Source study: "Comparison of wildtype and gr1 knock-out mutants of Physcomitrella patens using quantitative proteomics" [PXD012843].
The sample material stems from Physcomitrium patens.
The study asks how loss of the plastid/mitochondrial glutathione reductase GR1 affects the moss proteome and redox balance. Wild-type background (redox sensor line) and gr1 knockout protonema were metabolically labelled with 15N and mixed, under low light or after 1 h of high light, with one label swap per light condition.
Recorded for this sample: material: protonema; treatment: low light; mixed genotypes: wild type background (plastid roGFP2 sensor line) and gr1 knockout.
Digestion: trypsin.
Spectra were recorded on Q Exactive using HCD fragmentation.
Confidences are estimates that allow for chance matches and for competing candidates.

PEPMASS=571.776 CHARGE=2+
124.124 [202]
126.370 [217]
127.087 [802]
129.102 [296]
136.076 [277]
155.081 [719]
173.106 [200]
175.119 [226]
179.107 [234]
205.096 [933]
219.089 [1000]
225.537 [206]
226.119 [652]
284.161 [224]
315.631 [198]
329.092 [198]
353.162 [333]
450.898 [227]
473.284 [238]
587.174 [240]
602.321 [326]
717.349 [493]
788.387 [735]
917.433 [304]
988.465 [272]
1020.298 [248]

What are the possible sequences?
1. GPAEADELNAR [0.99]

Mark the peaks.
175.119	y1
473.284	y4
602.321	y5
717.349	y6
788.387	y7
917.433	y8
988.465	y9
155.081	b2
226.119	b3
127.087	a2

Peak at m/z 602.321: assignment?
Ion y5 is the peak at m/z 602.321: the last 5 residues (ELNAR), charge 1+.

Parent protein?
Glucose-6-phosphate 1-dehydrogenase (LOC112273381, A9TA54), residues 500 to 510 (not unique: other genes encoding it, 1).

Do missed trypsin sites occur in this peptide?
No site was missed.